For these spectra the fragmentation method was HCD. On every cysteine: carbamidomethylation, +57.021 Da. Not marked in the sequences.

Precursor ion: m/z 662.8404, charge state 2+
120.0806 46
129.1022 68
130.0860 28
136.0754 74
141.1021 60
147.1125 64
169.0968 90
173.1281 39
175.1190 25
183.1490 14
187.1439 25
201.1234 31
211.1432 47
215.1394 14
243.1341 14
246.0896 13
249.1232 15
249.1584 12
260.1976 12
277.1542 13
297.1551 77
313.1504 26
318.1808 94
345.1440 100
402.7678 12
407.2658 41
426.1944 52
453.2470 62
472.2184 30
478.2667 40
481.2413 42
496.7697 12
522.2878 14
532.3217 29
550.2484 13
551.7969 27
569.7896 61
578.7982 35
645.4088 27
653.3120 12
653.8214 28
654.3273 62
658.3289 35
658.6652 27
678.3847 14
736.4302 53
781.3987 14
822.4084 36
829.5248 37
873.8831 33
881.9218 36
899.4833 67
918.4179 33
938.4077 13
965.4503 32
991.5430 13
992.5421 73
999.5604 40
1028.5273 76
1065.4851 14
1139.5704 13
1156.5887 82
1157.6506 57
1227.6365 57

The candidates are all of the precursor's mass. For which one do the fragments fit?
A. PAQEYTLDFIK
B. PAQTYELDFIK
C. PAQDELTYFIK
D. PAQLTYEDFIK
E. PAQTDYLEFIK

Answer: A, PAQEYTLDFIK. Ion types: b and y; matched: 15 for A, 12 for B, 11 for C, 12 for D and 11 for E.

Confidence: very high
Assignments:
m/z 120.0806: Imm-F
m/z 129.1022: y1-H2O+
m/z 130.0860: y1-NH3+
m/z 136.0754: Imm-Y
m/z 141.1021: a2+
m/z 147.1125: y1+
m/z 169.0968: b2+
m/z 187.1439: int(TL-CO)
m/z 215.1394: int(TL)
m/z 260.1976: y2+
m/z 297.1551: b3+
m/z 407.2658: y3+
m/z 426.1944: b4+
m/z 522.2878: y4+
m/z 569.7896: y9-H2O++
m/z 578.7982: y9++
m/z 654.3273: parent-NH3++
m/z 736.4302: y6+
m/z 899.4833: y7+
m/z 918.4179: b8+
m/z 1028.5273: y8+
m/z 1065.4851: b9+
m/z 1139.5704: y9-NH3+
m/z 1156.5887: y9+
m/z 1227.6365: y10+